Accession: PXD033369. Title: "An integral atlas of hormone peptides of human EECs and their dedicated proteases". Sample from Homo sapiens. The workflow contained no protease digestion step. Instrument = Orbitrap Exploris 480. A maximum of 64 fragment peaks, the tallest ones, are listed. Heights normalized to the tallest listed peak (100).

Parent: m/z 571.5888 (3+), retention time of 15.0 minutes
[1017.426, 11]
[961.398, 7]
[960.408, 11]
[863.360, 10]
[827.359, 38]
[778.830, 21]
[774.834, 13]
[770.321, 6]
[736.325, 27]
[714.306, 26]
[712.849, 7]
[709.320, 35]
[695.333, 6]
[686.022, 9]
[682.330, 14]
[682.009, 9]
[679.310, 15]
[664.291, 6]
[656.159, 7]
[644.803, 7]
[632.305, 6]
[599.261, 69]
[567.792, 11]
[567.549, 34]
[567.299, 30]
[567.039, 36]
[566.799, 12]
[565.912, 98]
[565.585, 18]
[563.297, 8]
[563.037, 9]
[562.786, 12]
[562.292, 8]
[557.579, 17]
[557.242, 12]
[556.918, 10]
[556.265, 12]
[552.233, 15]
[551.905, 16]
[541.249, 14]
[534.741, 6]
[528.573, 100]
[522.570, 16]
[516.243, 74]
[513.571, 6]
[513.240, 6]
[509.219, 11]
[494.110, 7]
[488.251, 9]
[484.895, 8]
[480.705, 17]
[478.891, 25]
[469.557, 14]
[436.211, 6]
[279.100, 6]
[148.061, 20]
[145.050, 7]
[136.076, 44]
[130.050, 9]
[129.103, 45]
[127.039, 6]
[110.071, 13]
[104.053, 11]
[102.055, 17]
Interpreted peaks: 102.055 E immonium; 104.053 M immonium; 130.050 y(1)-H2O; 136.076 Y immonium; 148.061 y(1); 279.100 y(2); 480.705 y(7)-NH3^2; 488.251 a(4); 509.219 y(8)-NH3^2; 516.243 b(4); 565.585 precursor-H2O^3; 565.912 precursor-NH3^3; 599.261 y(9)^2; 644.803 b(10)-NH3^2; 679.310 b(5); 709.320 b(11)-NH3^2; 714.306 y(11)^2; 736.325 b(6); 770.321 y(12)-NH3^2; 774.834 b(12)-NH3^2; 778.830 y(12)^2; 863.360 y(6)-NH3; 960.408 y(7)-NH3; 1017.426 y(8)-NH3
Possible identities: {"RETEYGPC(cam)RREME": "confident"}
Chemical formula: C68H109N23O25S2
Theoretical neutral mass: 1711.7406 Da
Precursor error: +2.3 ppm
Bond coverage: 7 of 12
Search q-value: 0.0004
From protein: Insulin-like growth factor-binding protein 3 (IGFBP3, P17936)